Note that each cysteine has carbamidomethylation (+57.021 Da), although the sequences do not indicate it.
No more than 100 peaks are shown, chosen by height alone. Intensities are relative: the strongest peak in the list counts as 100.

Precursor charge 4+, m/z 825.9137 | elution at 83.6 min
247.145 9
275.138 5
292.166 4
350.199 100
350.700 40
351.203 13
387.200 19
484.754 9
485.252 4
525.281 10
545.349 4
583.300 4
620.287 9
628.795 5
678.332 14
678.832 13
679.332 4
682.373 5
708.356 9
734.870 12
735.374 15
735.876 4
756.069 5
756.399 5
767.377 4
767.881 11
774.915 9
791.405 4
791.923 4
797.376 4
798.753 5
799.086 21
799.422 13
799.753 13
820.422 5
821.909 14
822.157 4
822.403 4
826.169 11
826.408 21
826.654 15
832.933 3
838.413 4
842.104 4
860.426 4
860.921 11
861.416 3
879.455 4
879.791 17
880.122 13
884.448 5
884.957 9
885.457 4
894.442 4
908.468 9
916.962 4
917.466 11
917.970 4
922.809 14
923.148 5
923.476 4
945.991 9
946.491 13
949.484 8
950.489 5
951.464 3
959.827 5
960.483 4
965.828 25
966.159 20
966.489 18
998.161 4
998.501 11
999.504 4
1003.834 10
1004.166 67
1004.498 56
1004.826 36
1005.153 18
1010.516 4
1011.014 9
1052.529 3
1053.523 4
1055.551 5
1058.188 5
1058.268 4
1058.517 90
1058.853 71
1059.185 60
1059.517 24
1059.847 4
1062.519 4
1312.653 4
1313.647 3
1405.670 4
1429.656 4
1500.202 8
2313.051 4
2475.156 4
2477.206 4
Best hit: KYDEELEERLVEWIIVQCGPDVGRPDR (confidence 0.99)
PTMs: only the fixed ones | Formula: C144H226N40O47S | Mass error: +0.4 ppm | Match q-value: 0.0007 | Organism: Homo sapiens | Neutral mass: 3299.626 Da | Order taken from the database: D3-E5, L6-E7, E8-L10, V11-E12, Q17-C18, G19-D21, V22-R24, P25-R27
Annotated peaks:
ion	m/z
y3	387.200
y6++	350.199
y9++	484.754
y11++	628.795
y12++	678.332
y13++	734.870
y14++	791.405
y15++	884.448
y17++	998.501
y20+++	798.753
y22+++	879.455
y25+++	1003.834
y26+++	1058.188
b2	292.166
b12++	767.377
b13++	860.426
b14++	916.962
y5-NH3	583.300
y6-NH3	682.373
y8-NH3	894.442
y9-NH3	951.464
y11-NH3++	620.287
b2-NH3	275.138
int PDVGR	525.281
y6++ iso1	350.700
y6++ iso2	351.203
y9++ iso1	485.252
y12++ iso1	678.832
y12++ iso2	679.332
y13++ iso1	735.374
y13++ iso2	735.876
y15++ iso1	884.957
y15++ iso2	885.457

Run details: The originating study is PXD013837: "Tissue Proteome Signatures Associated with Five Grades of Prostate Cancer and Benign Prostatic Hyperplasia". Sample source (organism): Homo sapiens. Conditions of this sample: material: prostate tissue; clinical group: benign prostatic hyperplasia. Protein cleavage by trypsin. Precursors were fragmented using HCD; instrument: Q Exactive.